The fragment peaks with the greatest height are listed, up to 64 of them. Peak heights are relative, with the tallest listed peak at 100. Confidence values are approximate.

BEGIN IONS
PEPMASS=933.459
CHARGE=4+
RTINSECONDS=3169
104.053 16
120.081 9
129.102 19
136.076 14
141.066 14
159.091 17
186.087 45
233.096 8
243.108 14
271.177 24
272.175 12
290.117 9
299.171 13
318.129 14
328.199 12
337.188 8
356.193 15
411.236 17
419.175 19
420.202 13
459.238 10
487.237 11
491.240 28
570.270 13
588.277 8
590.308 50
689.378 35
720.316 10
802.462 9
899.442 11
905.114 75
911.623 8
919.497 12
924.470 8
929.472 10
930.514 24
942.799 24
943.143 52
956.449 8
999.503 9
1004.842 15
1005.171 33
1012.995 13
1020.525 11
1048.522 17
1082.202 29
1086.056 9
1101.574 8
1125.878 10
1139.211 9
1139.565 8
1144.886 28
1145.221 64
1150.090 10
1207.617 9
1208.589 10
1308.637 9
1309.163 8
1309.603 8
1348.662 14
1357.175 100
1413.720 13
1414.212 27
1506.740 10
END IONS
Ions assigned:
- 420.202: y4
- 491.240: y5
- 590.308: y6
- 689.378: y7
- 802.462: y8
- 930.514: y9
- 1020.525: y18²⁺
- 1086.056: y19²⁺
- 1150.090: y20²⁺
- 1207.617: y21²⁺
- 1308.637: y23²⁺
- 1357.175: y24²⁺
- 905.114: y24³⁺
- 1413.720: y25²⁺
- 942.799: y25³⁺
- 1506.740: y26²⁺
- 1004.842: y26³⁺
- 1048.522: y27³⁺
- 1082.202: y28³⁺
- 1125.878: y29³⁺
- 1144.886: y30³⁺
- 186.087: b3
- 299.171: b4
- 356.193: b5
- 487.237: b6
- 588.277: b7
- 1348.662: y24-NH3²⁺
- 570.270: b7-H2O
- 271.177: a4
- 328.199: a5
- 459.238: a6
- 233.096: internal-MT
- 290.117: internal-GMT
- 318.129: internal-MW
- 419.175: internal-TMW
- 104.053: Imm-M
- 159.091: Imm-W
- 1005.171: y26³⁺+i
- 1145.221: y30³⁺+i
- 1414.212: y25²⁺+i
Top candidate: GGALGMTMWLPSDDKMHQLRSEMLDQLVVAMGGR (99%)
Modifications: none
Molecular formula: C158H260N46O48S5
Theoretical neutral mass: 3729.7922 Da
Share of listed intensity explained: 75%
Backbone bonds with an ion: 19 of 33
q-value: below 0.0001
Organism: Akkermansia muciniphila
Neutral mass: 3729.807 Da
Residues the ladder does not order: G1-A3, S12-D13, H17-D25, M31-R34

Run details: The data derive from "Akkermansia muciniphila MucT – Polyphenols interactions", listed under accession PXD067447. The sample is from Akkermansia muciniphila ATCC BAA-835. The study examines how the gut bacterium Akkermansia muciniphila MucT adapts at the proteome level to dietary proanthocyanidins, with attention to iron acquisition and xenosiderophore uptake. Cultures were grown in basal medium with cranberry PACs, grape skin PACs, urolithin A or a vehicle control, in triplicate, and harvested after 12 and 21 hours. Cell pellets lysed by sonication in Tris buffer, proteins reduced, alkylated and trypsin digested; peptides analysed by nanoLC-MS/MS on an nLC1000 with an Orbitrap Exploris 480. Conditions of this sample: strain: MucT (ATCC BAA-835); material: cells; medium: basal medium; treatment: vehicle control; time: 12 h. Cleaved with trypsin. Measured on Orbitrap Exploris 480 (HCD).